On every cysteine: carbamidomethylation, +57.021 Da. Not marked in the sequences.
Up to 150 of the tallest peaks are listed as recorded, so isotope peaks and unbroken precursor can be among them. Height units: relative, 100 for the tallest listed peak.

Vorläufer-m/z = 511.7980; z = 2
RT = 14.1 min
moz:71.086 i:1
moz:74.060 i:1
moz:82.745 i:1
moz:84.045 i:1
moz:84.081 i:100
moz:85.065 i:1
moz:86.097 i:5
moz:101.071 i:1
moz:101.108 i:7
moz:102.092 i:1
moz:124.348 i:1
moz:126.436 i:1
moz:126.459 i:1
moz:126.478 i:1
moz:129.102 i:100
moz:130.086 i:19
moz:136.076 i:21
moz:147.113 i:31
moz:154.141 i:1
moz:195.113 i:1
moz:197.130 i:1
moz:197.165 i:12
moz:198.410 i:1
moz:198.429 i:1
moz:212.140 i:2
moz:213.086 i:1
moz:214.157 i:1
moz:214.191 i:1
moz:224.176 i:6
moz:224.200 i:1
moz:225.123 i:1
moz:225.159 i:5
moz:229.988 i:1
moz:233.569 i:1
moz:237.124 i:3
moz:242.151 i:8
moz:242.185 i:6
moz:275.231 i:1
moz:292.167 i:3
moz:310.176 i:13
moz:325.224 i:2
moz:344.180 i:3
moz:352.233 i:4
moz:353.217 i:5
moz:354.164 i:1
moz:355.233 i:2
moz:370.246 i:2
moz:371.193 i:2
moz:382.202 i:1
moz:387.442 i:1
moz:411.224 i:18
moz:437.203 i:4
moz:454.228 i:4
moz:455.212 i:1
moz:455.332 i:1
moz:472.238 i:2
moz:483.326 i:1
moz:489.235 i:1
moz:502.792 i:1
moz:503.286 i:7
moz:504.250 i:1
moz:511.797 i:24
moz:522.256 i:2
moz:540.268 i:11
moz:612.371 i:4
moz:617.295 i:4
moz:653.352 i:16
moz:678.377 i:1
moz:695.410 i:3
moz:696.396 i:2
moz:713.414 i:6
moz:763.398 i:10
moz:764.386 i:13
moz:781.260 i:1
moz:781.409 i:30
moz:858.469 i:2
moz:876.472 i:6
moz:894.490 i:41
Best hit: KLQIETYK, probability 99%
Formula: C47H79N11O14
Bonds covered: 7 of 7
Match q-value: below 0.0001
Protein match: Hsp90 chaperone protein kinase-targeting subunit (SMACR_01906, A0A8S8ZTC9)
Species: Sordaria macrospora
Neutral mass: 1021.581 Da
Peak assignments: Imm-T (74.060) | Imm-E-H2O (84.045) | Imm-K-NH3 (84.081) | Imm-L/I (86.097) | Imm-Q (101.071) | a1 (101.108) | y1-H2O (129.102) | y1-NH3 (130.086) | Imm-Y (136.076) | y1 (147.113) | internal LQ-CO (214.157) | a2 (214.191) | b2-H2O (224.176) | b2-NH3 (225.159) | internal LQ (242.151) | b2 (242.185) | y2-H2O (292.167) | y2 (310.176) | internal IET (344.180) | b3-H2O (352.233) | b3-NH3 (353.217) | internal LQI (355.233) | b3 (370.246) | internal QIE (371.193) | y6-H2O++ (382.202) | y3 (411.224) | a4 (455.332) | internal QIET (472.238) | b4 (483.326) | parent-H2O++ (502.792) | parent-NH3++ (503.286) | parent++ (511.797) | y4-H2O (522.256) | y4 (540.268) | b5 (612.371) | y5 (653.352) | b6-H2O (695.410) | b6-NH3 (696.396) | b6 (713.414) | y6-H2O (763.398) | y6-NH3 (764.386) | y6 (781.409) | b7-H2O (858.469) | b7 (876.472) | y7 (894.490)

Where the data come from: The sample was taken from Sordaria macrospora. Conditions of this sample: strain: R19027 (wild type); genotype: wild type; genome: PRJNA391581; material: mycelium; time: 7 days; medium: BMM liquid medium; method: trypsin digestion, pH 8. The protease used was trypsin.